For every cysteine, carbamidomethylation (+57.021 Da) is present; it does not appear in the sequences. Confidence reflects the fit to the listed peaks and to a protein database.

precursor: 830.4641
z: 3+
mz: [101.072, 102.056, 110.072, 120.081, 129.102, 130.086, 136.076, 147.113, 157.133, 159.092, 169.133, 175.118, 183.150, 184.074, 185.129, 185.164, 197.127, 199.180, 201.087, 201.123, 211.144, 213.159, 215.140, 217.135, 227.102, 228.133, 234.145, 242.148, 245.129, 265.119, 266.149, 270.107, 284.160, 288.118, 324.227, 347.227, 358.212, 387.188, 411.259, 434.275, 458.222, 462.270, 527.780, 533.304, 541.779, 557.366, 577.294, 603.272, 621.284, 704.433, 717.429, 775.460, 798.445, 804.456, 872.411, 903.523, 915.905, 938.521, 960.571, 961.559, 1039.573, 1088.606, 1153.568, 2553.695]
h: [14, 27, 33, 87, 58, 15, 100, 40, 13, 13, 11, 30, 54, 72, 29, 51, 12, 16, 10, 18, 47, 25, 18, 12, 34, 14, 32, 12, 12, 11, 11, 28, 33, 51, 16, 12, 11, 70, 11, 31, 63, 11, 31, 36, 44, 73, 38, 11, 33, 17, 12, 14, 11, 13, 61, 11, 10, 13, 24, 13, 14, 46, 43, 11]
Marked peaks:
mz,ion
147.113,y1 +K
234.145,y2 +S
347.227,y3 +L
557.366,y5 +PL
704.433,y6 +F
775.460,y7 +A
938.521,y8 +Y
1039.573,y9 +T
227.102,b2 +EP
621.284,b6
872.411,b9 +PPG
1153.568,b12 +PIA
129.102,y1-18
130.086,y1-17
961.559,y19-18^2+
603.272,b6-18
102.056,a1
266.149,PPA internal
324.227,PLL internal
358.212,FPL internal
411.259,PLLS internal
462.270,PPGPI internal
533.304,PPGPIA internal
120.081,immonium F
136.076,immonium Y
Putative IDs:
1. EPEPPAPPGPIALALTYAFPLLSK: 0.98
Formula: C120H185N25O32
Theoretical neutral mass: 2488.3617 Da
Mass error: +3.5 ppm
Bond coverage: 12 of 23
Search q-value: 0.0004
Order not fixed by the main ion series: E1-P2, E3-A6, P7-G9, P10-A12, L13-L15, P20-L21

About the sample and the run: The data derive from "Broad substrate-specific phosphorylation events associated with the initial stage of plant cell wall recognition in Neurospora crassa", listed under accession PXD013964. The sample was sourced from Neurospora crassa. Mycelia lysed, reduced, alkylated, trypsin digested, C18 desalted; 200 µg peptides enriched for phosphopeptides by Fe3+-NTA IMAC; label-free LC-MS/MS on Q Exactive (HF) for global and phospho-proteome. The sample: strain: FGSC 2489; genotype: wild type; medium: Vogel's salts, pre-grown on 2% sucrose; treatment: glucomannodextrins; dose: 2 mM; time: 2 minute. The proteins underwent trypsin digestion.